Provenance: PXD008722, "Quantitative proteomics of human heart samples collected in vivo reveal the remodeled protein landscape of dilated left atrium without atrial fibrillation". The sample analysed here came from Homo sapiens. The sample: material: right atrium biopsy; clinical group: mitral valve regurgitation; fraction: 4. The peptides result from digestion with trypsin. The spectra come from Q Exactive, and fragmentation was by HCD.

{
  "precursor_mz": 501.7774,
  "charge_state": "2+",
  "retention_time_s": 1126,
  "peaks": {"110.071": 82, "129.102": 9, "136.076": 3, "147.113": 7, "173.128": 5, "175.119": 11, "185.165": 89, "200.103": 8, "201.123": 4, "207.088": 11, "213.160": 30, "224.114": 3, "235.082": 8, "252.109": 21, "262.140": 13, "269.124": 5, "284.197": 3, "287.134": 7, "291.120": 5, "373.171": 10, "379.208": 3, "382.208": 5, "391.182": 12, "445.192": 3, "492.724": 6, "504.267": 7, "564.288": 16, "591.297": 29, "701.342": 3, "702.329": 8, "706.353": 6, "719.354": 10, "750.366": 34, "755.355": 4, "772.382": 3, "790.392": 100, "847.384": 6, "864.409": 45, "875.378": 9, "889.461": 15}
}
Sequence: LVAQSIEDK (0.99)
Modified residues: none
Calculated monoisotopic mass: 1001.5393 Da
Precursor mass error: +0.9 ppm
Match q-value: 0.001
From protein: Cardiomyopathy-associated protein 5 (CMYA5, Q8N3K9)
Residues: 287-295
Residues the ladder does not order: none
Matched peaks:
m/z 129.102: y1-18
m/z 147.113: y1
m/z 173.128: internal-SI-28
m/z 185.165: a2
m/z 200.103: internal-AQ
m/z 201.123: internal-SI
m/z 213.160: b2
m/z 262.140: y2
m/z 269.124: internal-AQS-18
m/z 284.197: b3
m/z 287.134: internal-AQS
m/z 373.171: y3-18
m/z 391.182: y3
m/z 445.192: internal-SIED
m/z 504.267: y4
m/z 591.297: y5
m/z 701.342: y6-18
m/z 702.329: y6-17
m/z 719.354: y6
m/z 772.382: y7-18
m/z 790.392: y7
m/z 889.461: y8
Another precursor seems to contribute: HNWGQGFR, charge 2, m/z 501.24; its peaks: y1 175.119, b2 252.109, y3 379.208, y5 564.288, y6 750.366, y7 864.409